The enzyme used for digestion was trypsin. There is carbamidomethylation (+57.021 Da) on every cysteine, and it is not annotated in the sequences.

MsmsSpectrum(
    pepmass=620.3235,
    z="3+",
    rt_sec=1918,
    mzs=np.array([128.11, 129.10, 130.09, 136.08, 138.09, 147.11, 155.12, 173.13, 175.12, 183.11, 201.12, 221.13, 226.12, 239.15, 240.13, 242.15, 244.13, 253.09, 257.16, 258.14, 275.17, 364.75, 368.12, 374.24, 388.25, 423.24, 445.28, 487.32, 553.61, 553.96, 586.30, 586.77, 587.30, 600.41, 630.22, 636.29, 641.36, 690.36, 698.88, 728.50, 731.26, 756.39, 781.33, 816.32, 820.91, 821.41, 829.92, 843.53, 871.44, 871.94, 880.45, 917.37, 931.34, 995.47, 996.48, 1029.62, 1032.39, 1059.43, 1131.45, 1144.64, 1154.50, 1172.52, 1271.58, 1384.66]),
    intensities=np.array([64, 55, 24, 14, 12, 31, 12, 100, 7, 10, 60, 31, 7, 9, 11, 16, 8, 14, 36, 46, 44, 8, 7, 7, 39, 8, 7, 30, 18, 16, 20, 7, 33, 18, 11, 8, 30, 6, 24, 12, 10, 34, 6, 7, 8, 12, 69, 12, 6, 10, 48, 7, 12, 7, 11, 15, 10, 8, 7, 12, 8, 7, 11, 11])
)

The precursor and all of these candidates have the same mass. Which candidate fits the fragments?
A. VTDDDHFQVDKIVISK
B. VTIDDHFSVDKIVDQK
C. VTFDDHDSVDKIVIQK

(C)
b and y ions matched: 5 for A, 7 for B and 19 for C.

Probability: 0.99
Fragment matches: y1-H2O = 129.10, y1-NH3 = 130.09, y2++ = 138.09, y1 = 147.11, a2 = 173.13, b2-H2O = 183.11, b2 = 201.12, IQ internal = 242.15, DH internal = 253.09, y2-H2O = 257.16, y2-NH3 = 258.14, y2 = 275.17, y6++ = 364.75, DDH internal = 368.12, y3 = 388.25, y4 = 487.32, y14+++ = 553.61, y15+++ = 587.30, y5 = 600.41, y11++ = 641.36, y12-NH3++ = 690.36, y12++ = 698.88, y6 = 728.50, y13++ = 756.39, y14-H2O++ = 820.91, y14-NH3++ = 821.41, y14++ = 829.92, y7 = 843.53, y15-H2O++ = 871.44, y15-NH3++ = 871.94, y15++ = 880.45, b8 = 917.37, y9 = 1029.62, b10 = 1131.45, y10 = 1144.64